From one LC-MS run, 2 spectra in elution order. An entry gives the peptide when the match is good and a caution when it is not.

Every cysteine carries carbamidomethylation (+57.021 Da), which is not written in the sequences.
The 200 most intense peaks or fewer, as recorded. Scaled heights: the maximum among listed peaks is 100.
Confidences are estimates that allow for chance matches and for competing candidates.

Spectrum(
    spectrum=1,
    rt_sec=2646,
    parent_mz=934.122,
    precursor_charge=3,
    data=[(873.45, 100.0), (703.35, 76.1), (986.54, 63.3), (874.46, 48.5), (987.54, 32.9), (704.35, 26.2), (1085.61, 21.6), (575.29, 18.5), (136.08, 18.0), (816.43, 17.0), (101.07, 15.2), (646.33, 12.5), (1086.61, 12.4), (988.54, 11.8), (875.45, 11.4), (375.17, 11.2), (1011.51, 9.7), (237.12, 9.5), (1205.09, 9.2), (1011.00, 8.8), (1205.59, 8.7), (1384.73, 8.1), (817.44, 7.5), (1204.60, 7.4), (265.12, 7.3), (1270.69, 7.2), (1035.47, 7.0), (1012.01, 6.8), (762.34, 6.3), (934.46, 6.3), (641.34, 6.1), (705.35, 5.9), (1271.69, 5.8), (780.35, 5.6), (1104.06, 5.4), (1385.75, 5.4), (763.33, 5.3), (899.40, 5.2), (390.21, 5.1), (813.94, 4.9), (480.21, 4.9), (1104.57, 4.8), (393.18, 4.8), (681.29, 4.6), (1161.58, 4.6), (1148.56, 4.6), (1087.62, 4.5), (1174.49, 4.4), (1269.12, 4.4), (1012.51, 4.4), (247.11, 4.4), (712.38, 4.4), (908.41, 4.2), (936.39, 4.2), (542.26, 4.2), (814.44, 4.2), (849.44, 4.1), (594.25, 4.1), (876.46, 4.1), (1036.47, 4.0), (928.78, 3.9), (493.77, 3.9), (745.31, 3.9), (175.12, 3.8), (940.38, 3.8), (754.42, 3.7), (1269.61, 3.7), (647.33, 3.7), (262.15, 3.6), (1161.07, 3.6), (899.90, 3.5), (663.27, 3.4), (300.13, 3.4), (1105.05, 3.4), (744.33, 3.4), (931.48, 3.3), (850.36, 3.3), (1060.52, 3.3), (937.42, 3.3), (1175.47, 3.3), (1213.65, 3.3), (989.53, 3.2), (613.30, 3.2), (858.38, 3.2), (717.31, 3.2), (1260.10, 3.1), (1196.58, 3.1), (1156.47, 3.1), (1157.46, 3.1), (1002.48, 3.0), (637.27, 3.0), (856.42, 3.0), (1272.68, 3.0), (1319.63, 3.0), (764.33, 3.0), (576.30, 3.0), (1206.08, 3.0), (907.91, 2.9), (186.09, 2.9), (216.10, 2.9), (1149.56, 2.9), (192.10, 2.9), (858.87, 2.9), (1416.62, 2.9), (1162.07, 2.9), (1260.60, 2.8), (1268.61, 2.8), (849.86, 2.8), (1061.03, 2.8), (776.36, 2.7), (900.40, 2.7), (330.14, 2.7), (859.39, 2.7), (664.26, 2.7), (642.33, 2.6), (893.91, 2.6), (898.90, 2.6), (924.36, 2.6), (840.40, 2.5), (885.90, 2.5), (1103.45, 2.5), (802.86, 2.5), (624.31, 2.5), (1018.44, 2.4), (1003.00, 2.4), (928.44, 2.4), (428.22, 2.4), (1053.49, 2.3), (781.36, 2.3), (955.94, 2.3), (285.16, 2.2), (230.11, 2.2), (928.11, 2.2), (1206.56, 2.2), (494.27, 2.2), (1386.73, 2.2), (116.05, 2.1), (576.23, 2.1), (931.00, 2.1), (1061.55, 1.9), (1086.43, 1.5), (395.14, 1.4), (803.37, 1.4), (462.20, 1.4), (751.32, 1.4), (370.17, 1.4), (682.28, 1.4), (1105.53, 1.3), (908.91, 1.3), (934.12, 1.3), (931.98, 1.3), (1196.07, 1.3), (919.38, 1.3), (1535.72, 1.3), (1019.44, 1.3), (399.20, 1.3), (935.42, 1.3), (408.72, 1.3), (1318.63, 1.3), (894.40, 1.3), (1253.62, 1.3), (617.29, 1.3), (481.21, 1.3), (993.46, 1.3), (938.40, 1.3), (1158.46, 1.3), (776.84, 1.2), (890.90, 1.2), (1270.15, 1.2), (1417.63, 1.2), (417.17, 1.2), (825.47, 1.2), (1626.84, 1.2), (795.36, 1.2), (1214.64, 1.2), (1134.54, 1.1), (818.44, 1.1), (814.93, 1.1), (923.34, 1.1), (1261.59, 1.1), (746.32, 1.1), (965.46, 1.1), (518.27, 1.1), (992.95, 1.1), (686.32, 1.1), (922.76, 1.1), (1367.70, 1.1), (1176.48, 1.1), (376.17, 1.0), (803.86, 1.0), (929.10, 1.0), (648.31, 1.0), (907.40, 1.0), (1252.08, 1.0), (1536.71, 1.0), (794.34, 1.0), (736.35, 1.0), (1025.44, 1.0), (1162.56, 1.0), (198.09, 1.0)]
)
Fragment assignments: 816.43: y(8) | 408.72: y(8)++ | 986.54: y(10) | 493.77: y(10)++ | 1384.73: y(14) | 813.94: y(16)++ | 931.00: y(18)++ | 1011.00: y(19)++ | 1104.06: y(21)++ | 1161.07: y(22)++ | 1204.60: y(23)++ | 1268.61: y(24)++ | 265.12: b(2) | 393.18: b(3) | 480.21: b(4) | 594.25: b(5) | 681.29: b(6) | 780.35: b(7) | 940.38: b(8) | 1103.45: b(9) | 1174.49: b(10) | 1416.62: b(12) | 907.91: b(16)++ | 992.95: b(18)++ | 1367.70: y(14)-NH3 | 1002.48: y(19)-NH3++ | 1196.07: y(23)-NH3++ | 1260.10: y(24)-NH3++ | 247.11: b(2)-H2O | 375.17: b(3)-H2O | 462.20: b(4)-H2O | 576.23: b(5)-H2O | 663.27: b(6)-H2O | 664.26: b(6)-NH3 | 762.34: b(7)-H2O | 923.34: b(8)-NH3 | 1086.43: b(9)-NH3 | 1156.47: b(10)-H2O | 898.90: b(16)-H2O++ | 899.40: b(16)-NH3++ | 237.12: a(2) | 928.11: prec-H2O+++ | 934.12: prec+++ | 186.09: GAG internal | 330.14: QSN internal | 395.14: CYA internal | 417.17: QSNS internal | 101.07: imm Q | 136.08: imm Y | 376.17: b(3)-H2O isotope | 481.21: b(4) isotope | 494.27: y(10)++ isotope | 682.28: b(6) isotope | 781.36: b(7) isotope | 814.44: y(16)++ isotope | 817.44: y(8) isotope | 818.44: y(8) 2nd isotope | 899.90: b(16)-NH3++ isotope | 900.40: b(16)-NH3++ 2nd isotope | 908.41: b(16)++ isotope | 908.91: b(16)++ 2nd isotope | 928.44: prec-H2O+++ isotope | 928.78: prec-H2O+++ 2nd isotope | 987.54: y(10) isotope | 988.54: y(10) 2nd isotope | 993.46: b(18)++ isotope | 1011.51: y(19)++ isotope | 1012.01: y(19)++ 2nd isotope | 1012.51: y(19)++ 3rd isotope | 1104.57: y(21)++ isotope | 1196.58: y(23)-NH3++ isotope | 1205.09: y(23)++ isotope | 1205.59: y(23)++ 2nd isotope | 1206.08: y(23)++ 3rd isotope | 1260.60: y(24)-NH3++ isotope | 1269.12: y(24)++ isotope | 1269.61: y(24)++ 2nd isotope | 1417.63: b(12) isotope
First choice: YTQSNSVCYAKNGQ[+0.9840]VIGIGAGQQSRI (long shot) or YTQSNSVCYAKN[+0.9840]GQVIGIGAGQQSRI (long shot) or YTQSNSVCYAKNGQ[+0.9840]VIIGGAGQQSRI (long shot)

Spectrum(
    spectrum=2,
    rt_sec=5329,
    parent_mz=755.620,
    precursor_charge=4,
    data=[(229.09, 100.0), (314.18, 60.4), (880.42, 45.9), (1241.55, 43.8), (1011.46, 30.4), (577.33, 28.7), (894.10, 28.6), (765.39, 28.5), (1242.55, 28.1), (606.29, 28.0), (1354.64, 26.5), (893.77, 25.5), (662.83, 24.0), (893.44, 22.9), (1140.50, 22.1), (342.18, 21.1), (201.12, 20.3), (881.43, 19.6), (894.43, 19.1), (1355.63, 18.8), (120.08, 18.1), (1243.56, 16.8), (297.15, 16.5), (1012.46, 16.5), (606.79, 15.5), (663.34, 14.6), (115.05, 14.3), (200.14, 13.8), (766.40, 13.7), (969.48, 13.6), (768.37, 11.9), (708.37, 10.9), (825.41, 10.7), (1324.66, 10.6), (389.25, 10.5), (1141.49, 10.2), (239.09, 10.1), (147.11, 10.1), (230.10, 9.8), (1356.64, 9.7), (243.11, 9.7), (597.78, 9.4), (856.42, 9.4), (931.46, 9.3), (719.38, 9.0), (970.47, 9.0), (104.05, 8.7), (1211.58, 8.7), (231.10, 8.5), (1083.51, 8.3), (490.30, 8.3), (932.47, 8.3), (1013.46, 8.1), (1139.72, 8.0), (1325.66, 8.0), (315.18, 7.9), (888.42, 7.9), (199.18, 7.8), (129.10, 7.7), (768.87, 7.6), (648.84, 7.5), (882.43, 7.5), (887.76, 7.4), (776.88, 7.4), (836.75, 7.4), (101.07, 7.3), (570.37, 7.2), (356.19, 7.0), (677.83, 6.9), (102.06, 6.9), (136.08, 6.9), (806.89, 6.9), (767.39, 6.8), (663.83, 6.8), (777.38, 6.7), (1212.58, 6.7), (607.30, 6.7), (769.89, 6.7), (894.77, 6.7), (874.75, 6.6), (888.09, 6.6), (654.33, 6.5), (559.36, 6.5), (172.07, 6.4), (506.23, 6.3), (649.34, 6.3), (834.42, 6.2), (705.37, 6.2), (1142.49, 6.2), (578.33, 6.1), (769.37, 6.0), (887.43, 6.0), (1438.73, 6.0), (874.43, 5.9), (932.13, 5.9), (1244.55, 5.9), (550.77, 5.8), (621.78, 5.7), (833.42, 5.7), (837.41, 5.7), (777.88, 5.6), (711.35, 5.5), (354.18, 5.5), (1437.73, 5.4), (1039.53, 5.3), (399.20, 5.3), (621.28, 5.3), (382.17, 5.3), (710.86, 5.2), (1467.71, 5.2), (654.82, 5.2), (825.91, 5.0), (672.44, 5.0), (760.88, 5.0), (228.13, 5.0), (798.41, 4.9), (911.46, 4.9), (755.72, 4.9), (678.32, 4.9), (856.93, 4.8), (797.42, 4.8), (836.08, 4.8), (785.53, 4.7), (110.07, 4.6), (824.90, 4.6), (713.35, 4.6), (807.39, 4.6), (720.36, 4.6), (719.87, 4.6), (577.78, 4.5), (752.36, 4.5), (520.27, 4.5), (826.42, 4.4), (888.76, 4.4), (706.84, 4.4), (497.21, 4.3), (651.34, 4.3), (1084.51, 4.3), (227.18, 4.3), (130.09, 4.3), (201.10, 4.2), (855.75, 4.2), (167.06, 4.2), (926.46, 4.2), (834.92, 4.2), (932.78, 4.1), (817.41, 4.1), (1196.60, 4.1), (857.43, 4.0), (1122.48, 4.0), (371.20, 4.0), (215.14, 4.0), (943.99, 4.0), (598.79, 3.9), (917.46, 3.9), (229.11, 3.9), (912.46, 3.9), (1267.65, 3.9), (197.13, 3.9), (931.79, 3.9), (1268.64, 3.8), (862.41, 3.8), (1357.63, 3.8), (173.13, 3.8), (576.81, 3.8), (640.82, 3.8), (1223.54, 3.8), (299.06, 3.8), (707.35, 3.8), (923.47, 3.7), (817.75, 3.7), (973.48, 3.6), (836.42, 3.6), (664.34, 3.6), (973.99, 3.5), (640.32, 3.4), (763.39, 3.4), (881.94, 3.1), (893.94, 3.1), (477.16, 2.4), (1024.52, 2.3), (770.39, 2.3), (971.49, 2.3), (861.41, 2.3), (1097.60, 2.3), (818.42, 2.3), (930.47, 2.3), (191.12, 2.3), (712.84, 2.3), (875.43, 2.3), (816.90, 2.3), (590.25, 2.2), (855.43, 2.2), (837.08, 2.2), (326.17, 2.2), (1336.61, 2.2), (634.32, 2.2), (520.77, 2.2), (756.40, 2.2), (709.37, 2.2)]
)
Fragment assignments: 389.25: y(3) | 490.30: y(4) | 577.33: y(5) | 708.37: y(6) | 765.39: y(7) | 880.42: y(8) | 1011.46: y(9) | 506.23: y(9)++ | 1140.50: y(10) | 1241.55: y(11) | 621.28: y(11)++ | 1354.64: y(12) | 677.83: y(12)++ | 1467.71: y(13) | 1039.53: y(18)++ | 1196.60: y(22)++ | 836.08: y(24)+++ | 874.43: y(25)+++ | 893.44: y(26)+++ | 115.05: b(2) | 229.09: b(3) | 342.18: b(4) | 399.20: b(5) | 712.84: b(16)++ | 776.88: b(17)++ | 833.42: b(18)++ | 862.41: y(8)-H2O | 1122.48: y(10)-H2O | 1223.54: y(11)-H2O | 1336.61: y(12)-H2O | 382.17: b(5)-NH3 | 497.21: b(6)-NH3 | 768.37: b(17)-NH3++ | 824.90: b(18)-NH3++ | 201.10: a(3) | 314.18: a(4) | 371.20: a(5) | 172.07: GN internal | 197.13: LT-H2O internal | 199.18: IL-CO internal | 200.14: NI-CO internal | 215.14: LT internal | 227.18: IL internal | 228.13: NI internal | 231.10: TE internal | 243.11: NQ internal | 356.19: INQ internal | 477.16: TEMD internal | 101.07: imm Q | 102.06: imm E | 104.05: imm M | 230.10: b(3) isotope | 315.18: a(4) isotope | 578.33: y(5) isotope | 621.78: y(11)++ isotope | 678.32: y(12)++ isotope | 766.40: y(7) isotope | 768.87: b(17)-NH3++ isotope | 769.37: b(17)-NH3++ 2nd isotope | 777.38: b(17)++ isotope | 874.75: y(25)+++ isotope | 881.43: y(8) isotope | 882.43: y(8) 2nd isotope | 893.77: y(26)+++ isotope | 894.10: y(26)+++ 2nd isotope | 894.43: y(26)+++ 3rd isotope | 1012.46: y(9) isotope | 1013.46: y(9) 2nd isotope | 1141.49: y(10) isotope | 1142.49: y(10) 2nd isotope | 1242.55: y(11) isotope | 1243.56: y(11) 2nd isotope | 1244.55: y(11) 3rd isotope | 1355.63: y(12) isotope | 1356.64: y(12) 2nd isotope
First choice: GGNIGDGGGAADRVINQILTEMDGMSTKKN (near certain)
Modifications: none; Formula: C122H207N39O46S2; Order taken from the database: G9-D12, R13-N16, K28-N30

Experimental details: Sample organism: Homo sapiens. Sample details: extract: K-GG peptide immunoprecipitation; dose: 5 mg protein input. The fragments were produced by HCD.